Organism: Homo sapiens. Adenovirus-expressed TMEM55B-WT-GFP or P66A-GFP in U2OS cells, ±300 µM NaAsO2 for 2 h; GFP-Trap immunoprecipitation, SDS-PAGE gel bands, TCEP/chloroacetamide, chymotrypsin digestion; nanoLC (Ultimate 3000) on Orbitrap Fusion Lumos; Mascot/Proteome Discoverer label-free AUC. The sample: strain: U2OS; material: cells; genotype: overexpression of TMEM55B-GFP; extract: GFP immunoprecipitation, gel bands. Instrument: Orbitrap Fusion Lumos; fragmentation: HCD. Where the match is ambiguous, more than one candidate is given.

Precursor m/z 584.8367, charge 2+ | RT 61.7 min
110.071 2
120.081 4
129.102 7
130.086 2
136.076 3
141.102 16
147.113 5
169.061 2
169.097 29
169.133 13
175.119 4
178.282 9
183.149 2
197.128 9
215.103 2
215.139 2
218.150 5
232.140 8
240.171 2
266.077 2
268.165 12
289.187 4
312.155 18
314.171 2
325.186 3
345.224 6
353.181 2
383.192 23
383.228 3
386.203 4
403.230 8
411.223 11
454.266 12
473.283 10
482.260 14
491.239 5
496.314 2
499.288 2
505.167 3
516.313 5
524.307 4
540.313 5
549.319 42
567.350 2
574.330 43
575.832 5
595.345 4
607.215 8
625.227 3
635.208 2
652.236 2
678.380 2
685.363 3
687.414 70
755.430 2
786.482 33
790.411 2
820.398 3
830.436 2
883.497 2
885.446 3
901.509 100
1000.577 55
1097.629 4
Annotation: 175.119 y1, 232.140 y2, 345.224 y3, 473.283 y4, 574.330 y5, 687.414 y6, 786.482 y7, 901.509 y8, 1000.577 y9, 1097.629 y10, 549.319 y10^2, 169.097 b2, 268.165 b3, 383.192 b4, 482.260 b5, 595.345 b6, 883.497 y8-H2O, 540.313 y10-H2O^2, 678.380 b7-H2O, 141.102 a2, 240.171 a3, 454.266 a5, 567.350 a6, 575.832 precursor-H2O^2, 169.133 internal PV-CO, 197.128 internal PV, 215.103 internal VD, 215.139 internal LT, 312.155 internal PVD, 314.171 internal VDV, 411.223 internal PVDV, 524.307 internal PVDVL
Candidate sequences:
#1 APVDVLTQIGR (0.99)
Modifications: none
Monoisotopic mass: 1167.6612 Da
Precursor mass error: -2.0 ppm
Backbone bonds with an ion: 10 of 10
Protein's organism: Homo sapiens